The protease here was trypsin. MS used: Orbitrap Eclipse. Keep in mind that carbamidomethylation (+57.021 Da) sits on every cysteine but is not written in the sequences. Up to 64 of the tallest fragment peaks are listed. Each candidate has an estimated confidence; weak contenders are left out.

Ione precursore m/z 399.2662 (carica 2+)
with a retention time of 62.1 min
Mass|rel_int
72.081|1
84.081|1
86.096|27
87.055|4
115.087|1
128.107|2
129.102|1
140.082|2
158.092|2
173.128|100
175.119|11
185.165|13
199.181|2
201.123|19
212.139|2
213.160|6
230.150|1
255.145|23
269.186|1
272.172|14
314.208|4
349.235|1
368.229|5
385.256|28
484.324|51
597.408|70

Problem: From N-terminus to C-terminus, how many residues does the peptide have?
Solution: 7 amino acid residues.

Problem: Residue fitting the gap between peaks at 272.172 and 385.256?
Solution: The observed gap, 113.084, agrees with the residue mass of leucine or isoleucine (L/I), 113.084.

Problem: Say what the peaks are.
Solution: 175.119 y1 +R, 272.172 y2 +P, 385.256 y3 +L, 484.324 y4 +V, 597.408 y5 +L, 201.123 b2 +SL, 314.208 b3 +L, 158.092 y1-NH3, 255.145 y2-NH3, 368.229 y3-NH3, 173.128 a2, 185.165 internal LV-CO, 213.160 internal LV, 72.081 Imm-V, 86.096 Imm-L/I

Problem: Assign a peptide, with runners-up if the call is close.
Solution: SLLVLPR - 0.99

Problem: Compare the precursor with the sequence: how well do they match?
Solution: m/z (calc) = 399.2658; error = +1.0 ppm.

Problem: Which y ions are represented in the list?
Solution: y1, y2, y3, y4 and y5.